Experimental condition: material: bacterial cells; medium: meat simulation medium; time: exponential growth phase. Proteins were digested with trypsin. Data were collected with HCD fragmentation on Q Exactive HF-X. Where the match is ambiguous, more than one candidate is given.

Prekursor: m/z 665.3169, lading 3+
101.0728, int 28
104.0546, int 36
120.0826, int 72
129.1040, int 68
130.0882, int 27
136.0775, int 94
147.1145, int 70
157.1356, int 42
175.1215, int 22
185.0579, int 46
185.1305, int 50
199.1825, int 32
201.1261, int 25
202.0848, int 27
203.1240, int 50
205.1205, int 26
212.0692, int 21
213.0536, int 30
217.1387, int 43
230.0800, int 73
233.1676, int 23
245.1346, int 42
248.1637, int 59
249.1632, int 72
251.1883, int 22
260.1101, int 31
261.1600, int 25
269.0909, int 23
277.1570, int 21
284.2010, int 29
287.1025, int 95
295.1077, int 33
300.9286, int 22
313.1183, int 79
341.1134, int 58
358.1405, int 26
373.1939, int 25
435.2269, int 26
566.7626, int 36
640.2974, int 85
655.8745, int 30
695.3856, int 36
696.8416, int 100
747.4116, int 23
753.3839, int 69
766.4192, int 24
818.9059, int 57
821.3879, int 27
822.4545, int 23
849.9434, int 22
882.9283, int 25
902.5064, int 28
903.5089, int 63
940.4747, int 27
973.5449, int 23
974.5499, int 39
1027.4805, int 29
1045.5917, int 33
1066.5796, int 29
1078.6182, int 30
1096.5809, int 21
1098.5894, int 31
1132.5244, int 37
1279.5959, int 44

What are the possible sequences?
1) DNGAMIIFSSHDMNNVTK (prob. 0.99)

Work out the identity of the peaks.
* 104.0546 = Imm-M
* 120.0826 = Imm-F
* 129.1040 = y1-H2O+
* 130.0882 = y1-NH3+
* 147.1145 = y1+
* 201.1261 = internal-VT
* 202.0848 = a2+
* 212.0692 = b2-H2O+
* 213.0536 = b2-NH3+
* 217.1387 = internal-MI-CO
* 230.0800 = b2+
* 245.1346 = internal-MI
* 248.1637 = y2+
* 260.1101 = internal-GAM
* 269.0909 = b3-H2O+
* 287.1025 = b3+
* 341.1134 = b4-NH3+
* 358.1405 = b4+
* 373.1939 = internal-GAMI
* 435.2269 = internal-IFSS
* 566.7626 = y10++
* 640.2974 = y11++
* 696.8416 = y12++
* 753.3839 = y13++
* 818.9059 = y14++
* 821.3879 = y7+
* 882.9283 = y16++
* 1027.4805 = y9-H2O+
* 1132.5244 = y10+
* 1279.5959 = y11+

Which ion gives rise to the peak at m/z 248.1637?
The ion observed at m/z 248.1637 is y2+. It represents the last 2 residues (TK), charge 1+.

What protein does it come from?
ABC transporter ATP-binding protein (KIJ07_03330, A0ABS7V2U9, Leuconostoc gelidum), residues 177 to 194; number of other genes with the same peptide: 1.